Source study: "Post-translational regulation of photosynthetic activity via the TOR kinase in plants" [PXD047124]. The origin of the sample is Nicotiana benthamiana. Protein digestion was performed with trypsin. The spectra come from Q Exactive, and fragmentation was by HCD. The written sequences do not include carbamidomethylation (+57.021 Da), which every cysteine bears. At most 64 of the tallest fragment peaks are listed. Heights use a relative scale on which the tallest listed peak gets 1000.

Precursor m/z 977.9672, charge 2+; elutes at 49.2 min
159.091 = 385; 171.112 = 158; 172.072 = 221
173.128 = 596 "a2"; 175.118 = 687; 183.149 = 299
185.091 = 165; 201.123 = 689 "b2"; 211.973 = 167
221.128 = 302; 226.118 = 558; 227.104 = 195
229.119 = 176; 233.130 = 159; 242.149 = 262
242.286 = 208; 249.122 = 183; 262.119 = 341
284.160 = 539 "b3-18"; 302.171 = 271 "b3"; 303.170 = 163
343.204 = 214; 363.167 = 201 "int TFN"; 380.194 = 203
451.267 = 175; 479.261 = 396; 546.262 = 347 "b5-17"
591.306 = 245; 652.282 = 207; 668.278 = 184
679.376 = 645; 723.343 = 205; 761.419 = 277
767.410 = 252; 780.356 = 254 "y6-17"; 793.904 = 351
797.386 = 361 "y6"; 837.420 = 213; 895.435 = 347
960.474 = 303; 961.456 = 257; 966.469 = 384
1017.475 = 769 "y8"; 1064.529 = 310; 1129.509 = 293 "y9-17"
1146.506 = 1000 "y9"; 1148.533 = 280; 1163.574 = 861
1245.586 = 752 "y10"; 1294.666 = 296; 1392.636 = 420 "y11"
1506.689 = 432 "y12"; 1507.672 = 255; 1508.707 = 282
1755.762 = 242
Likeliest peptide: SITFNFVEGYMNELYK [99%]
Modified residues: none; Error: +0.8 ppm; Matched intensity: 37%; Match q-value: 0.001